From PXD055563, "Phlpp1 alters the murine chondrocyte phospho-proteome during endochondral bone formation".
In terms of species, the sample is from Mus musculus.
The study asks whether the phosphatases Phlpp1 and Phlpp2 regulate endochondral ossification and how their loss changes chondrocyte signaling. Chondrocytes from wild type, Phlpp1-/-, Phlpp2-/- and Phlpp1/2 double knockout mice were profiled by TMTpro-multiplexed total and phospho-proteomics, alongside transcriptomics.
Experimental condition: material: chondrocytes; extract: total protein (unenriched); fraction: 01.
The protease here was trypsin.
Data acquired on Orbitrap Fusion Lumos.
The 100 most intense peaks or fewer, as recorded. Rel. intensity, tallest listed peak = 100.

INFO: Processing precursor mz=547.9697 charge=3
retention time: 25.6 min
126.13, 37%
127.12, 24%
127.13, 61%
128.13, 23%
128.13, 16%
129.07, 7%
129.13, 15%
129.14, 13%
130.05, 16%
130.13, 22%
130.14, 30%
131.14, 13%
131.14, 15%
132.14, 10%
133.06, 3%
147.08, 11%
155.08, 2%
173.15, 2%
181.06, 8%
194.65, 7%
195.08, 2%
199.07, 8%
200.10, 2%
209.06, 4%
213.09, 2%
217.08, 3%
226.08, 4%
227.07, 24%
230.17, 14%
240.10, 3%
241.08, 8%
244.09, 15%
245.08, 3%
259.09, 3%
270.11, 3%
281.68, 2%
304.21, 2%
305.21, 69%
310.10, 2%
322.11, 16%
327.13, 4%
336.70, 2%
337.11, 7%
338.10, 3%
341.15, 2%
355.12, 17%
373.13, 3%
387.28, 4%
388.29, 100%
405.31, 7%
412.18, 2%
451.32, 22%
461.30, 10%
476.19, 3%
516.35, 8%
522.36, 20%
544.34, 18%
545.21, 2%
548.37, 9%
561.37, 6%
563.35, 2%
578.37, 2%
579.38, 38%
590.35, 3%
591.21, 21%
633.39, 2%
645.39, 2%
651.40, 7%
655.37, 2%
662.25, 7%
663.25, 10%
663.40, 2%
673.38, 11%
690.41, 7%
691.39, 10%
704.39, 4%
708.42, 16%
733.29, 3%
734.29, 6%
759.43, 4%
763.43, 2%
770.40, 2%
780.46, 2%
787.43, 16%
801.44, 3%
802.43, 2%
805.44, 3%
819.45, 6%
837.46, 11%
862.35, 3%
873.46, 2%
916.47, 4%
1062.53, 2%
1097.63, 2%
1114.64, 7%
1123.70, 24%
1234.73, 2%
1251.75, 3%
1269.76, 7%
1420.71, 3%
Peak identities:
- y1, 147.08
- y2, 579.38
- y3, 708.42
- y4, 837.46
- y5, 1269.76
- b2, 245.08
- b3, 373.13
- b4, 805.44
- y1-H2O, 129.07
- y2-H2O, 561.37
- y2-NH3²⁺, 281.68
- y3-H2O, 690.41
- y3-NH3, 691.39
- y4-H2O, 819.45
- y5-H2O, 1251.75
- b2-H2O, 227.07
- b3-H2O, 355.12
- b4-H2O, 787.43
- b5-H2O, 916.47
- a2, 217.08
- internal-K(+304.21)EEK(+304.21), 1123.70
- tag ion, 305.21
- tag reporter, 126.13
- tag reporter, 127.12
- tag reporter, 127.13
- tag reporter, 128.13
- tag reporter, 128.13
- tag reporter, 129.13
- tag reporter, 129.14
- tag reporter, 130.13
- tag reporter, 130.14
- tag reporter, 131.14
- tag reporter, 131.14
- tag reporter, 132.14
Candidate: EDQK(+304.21)EEK(+304.21)Q (99%)
Calculated monoisotopic mass: 1640.8867 Da; Mass error: +0.4 ppm; Share of listed intensity explained: 55%; Backbone bonds with an ion: 6 of 7; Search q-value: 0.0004; From protein: Stress-70 protein, mitochondrial (Hspa9, P38647); Position in protein: 672-679; Species: Mus musculus; Measured neutral mass: 1640.887 Da